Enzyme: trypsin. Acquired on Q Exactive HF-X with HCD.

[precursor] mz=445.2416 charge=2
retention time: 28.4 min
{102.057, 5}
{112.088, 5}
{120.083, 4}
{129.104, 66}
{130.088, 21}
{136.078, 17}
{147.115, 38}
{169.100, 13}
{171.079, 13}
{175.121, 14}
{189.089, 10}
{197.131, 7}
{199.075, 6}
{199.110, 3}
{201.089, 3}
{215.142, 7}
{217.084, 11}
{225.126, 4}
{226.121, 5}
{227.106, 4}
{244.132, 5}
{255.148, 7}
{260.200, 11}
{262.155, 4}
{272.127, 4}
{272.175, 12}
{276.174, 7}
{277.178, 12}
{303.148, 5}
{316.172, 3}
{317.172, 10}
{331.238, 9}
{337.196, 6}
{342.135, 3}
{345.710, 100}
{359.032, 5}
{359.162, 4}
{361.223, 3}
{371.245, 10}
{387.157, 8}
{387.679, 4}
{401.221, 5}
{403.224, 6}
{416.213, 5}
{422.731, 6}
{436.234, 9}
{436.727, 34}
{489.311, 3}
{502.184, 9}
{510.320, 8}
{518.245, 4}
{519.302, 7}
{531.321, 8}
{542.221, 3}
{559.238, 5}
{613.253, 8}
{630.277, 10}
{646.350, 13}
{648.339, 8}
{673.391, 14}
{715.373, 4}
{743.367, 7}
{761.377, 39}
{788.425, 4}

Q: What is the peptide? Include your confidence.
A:
#1 KDDAEALK, probability 99%

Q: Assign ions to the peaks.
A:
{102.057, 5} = immonium E
{112.088, 5} = unassigned
{120.083, 4} = unassigned
{129.104, 66} = y1-H2O
{130.088, 21} = y1-NH3
{136.078, 17} = unassigned
{147.115, 38} = y1
{169.100, 13} = unassigned
{171.079, 13} = unassigned
{175.121, 14} = unassigned
{189.089, 10} = unassigned
{197.131, 7} = unassigned
{199.075, 6} = unassigned
{199.110, 3} = unassigned
{201.089, 3} = unassigned
{215.142, 7} = unassigned
{217.084, 11} = unassigned
{225.126, 4} = unassigned
{226.121, 5} = b2-H2O
{227.106, 4} = b2-NH3
{244.132, 5} = b2
{255.148, 7} = unassigned
{260.200, 11} = y2
{262.155, 4} = unassigned
{272.127, 4} = int(AEA)
{272.175, 12} = unassigned
{276.174, 7} = unassigned
{277.178, 12} = unassigned
{303.148, 5} = unassigned
{316.172, 3} = unassigned
{317.172, 10} = unassigned
{331.238, 9} = y3
{337.196, 6} = unassigned
{342.135, 3} = b3-NH3
{345.710, 100} = unassigned
{359.032, 5} = unassigned
{359.162, 4} = b3
{361.223, 3} = unassigned
{371.245, 10} = unassigned
{387.157, 8} = int(DAEA)
{387.679, 4} = unassigned
{401.221, 5} = unassigned
{403.224, 6} = unassigned
{416.213, 5} = unassigned
{422.731, 6} = unassigned
{436.234, 9} = precursor-H2O++
{436.727, 34} = precursor-NH3++
{489.311, 3} = unassigned
{502.184, 9} = unassigned
{510.320, 8} = unassigned
{518.245, 4} = unassigned
{519.302, 7} = unassigned
{531.321, 8} = y5
{542.221, 3} = b5-NH3
{559.238, 5} = b5
{613.253, 8} = b6-NH3
{630.277, 10} = b6
{646.350, 13} = y6
{648.339, 8} = unassigned
{673.391, 14} = unassigned
{715.373, 4} = a7
{743.367, 7} = b7
{761.377, 39} = y7
{788.425, 4} = unassigned